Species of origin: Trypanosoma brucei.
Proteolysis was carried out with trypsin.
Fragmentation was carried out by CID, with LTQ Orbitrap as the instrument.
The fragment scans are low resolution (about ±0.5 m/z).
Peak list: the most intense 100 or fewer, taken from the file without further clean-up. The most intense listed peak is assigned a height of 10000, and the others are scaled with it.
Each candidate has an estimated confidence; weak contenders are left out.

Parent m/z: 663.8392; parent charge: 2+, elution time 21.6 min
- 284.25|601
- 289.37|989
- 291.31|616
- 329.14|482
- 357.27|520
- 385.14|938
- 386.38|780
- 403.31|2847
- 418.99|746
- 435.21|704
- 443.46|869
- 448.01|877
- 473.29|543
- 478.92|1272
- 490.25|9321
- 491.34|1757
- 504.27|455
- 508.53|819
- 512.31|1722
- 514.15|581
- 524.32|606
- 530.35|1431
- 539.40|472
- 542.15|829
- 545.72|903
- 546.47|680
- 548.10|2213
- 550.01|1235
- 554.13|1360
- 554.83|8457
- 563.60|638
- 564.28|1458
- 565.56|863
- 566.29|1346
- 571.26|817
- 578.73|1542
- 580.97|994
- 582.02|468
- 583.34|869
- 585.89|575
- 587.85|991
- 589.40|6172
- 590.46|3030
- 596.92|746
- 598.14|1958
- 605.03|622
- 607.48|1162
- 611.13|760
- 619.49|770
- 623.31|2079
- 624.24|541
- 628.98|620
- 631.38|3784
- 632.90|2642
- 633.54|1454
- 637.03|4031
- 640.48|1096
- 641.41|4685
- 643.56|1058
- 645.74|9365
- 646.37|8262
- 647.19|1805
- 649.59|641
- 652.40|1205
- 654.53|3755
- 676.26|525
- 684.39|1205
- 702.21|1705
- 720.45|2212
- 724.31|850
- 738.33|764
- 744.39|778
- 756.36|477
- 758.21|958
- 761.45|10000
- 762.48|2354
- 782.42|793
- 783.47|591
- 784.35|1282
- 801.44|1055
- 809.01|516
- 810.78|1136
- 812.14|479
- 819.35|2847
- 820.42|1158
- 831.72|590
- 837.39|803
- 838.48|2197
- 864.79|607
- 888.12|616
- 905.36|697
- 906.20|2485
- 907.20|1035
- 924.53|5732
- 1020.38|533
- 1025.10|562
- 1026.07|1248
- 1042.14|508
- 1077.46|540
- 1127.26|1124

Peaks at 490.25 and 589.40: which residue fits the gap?
The gap equals 99.15 and corresponds to valine (V), which has a residue mass of 99.07.

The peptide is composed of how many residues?
Residue count: 13.

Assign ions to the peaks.
mz,ion
289.37,y3+ +GGR
490.25,y5+ +SN
589.40,y6+ +V
761.45,y8+ +TA
924.53,y9+ +Y
607.48,y12++ +STT
566.29,b5+
738.33,b7+ +TA
473.29,y5-NH3+
744.39,y8-NH3+
284.25,b3-H2O+
720.45,b7-H2O+
403.31,y4+ or b4+
654.53,parent-H2O++
491.34,y5+ isotope
590.46,y6+ isotope
762.48,y8+ isotope

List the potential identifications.
LSTTYTAVSNGGR [0.99]